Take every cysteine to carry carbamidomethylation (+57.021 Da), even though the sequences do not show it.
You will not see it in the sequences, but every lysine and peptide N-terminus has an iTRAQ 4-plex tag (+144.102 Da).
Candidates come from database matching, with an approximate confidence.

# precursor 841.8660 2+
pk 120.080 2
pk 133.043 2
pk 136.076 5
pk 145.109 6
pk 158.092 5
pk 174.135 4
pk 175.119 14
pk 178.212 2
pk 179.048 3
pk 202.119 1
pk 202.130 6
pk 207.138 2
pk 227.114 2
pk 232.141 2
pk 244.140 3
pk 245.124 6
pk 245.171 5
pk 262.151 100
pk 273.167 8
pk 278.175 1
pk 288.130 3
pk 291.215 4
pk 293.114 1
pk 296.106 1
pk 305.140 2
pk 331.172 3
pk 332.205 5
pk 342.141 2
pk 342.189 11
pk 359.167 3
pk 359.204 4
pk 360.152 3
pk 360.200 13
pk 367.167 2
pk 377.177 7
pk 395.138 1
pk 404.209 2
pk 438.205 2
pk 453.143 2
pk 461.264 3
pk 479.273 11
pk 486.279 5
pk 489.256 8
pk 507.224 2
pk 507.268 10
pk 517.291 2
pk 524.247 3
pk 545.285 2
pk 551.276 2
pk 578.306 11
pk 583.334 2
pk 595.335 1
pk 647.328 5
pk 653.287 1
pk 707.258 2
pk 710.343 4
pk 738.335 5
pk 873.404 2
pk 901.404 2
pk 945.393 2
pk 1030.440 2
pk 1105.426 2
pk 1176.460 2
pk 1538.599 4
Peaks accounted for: 175.119 = y1; 262.151 = y2; 377.177 = y3; 524.247 = y4; 653.287 = y5; 945.393 = y7; 1105.426 = y8; 1176.460 = y9; 202.130 = b1; 273.167 = b2; 360.200 = b3; 507.268 = b4; 578.306 = b5; 738.335 = b6; 901.404 = b7; 1030.440 = b8; 158.092 = y1-NH3; 244.140 = y2-H2O; 245.124 = y2-NH3; 359.167 = y3-H2O; 360.152 = y3-NH3; 507.224 = y4-NH3; 342.189 = b3-H2O; 489.256 = b4-H2O; 174.135 = a1; 245.171 = a2; 332.205 = a3; 479.273 = a4; 710.343 = a6; 873.404 = a7; 293.114 = int. YE; 395.138 = int. ACY; 453.143 = int. CYE; 120.080 = immonium F; 133.043 = immonium C(cam); 136.076 = immonium Y; 145.109 = intact tag
Assignment: GASFACYEEFN(deam)SR, probability 99%
Chemical formula: C70[13C]3H103N18[15N]O25S; Theoretical neutral mass: 1681.7164 Da; Precursor error: +0.6 ppm; Bond coverage: 12 of 12; Protein's organism: Mus musculus; Stretches of unproven order: none

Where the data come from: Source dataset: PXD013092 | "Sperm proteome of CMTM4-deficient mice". The sample was taken from Mus musculus. The protease used was trypsin. Analysis was carried out on Q Exactive.